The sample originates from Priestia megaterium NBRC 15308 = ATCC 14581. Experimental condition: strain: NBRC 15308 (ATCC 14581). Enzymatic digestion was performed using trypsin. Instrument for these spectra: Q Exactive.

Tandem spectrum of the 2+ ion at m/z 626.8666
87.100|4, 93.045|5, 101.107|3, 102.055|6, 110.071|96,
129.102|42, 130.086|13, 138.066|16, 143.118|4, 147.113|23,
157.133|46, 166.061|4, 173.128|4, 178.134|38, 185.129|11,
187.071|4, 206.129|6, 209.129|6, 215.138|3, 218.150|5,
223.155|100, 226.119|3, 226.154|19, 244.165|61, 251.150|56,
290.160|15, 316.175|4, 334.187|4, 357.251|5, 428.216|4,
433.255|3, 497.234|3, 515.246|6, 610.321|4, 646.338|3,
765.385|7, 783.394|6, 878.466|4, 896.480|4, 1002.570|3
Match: HITVSTSGIIPK, 90%
Chemical formula: C56H97N15O17 | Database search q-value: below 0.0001 | Source protein: Probable dual-specificity RNA methyltransferase RlmN (rlmN, A0A0B6ARG4) | Protein positions: 204-215 | Protein's organism: Priestia megaterium | Residues the ladder does not order: H1-I2, T3-G8
What each peak is:
- a2, 223.16
- H immonium, 110.07
- y2, 244.17
- b2, 251.15
- y1-H2O, 129.10
- y1, 147.11
- y2-H2O, 226.15
- y1-NH3, 130.09
- b8-H2O, 765.39
- b8, 783.39
- y3, 357.25
- b9-H2O, 878.47
- b3-H2O, 334.19
- b9, 896.48
- b4-H2O, 433.26
- K immonium, 101.11
- y10, 1002.57
- int(IT), 215.14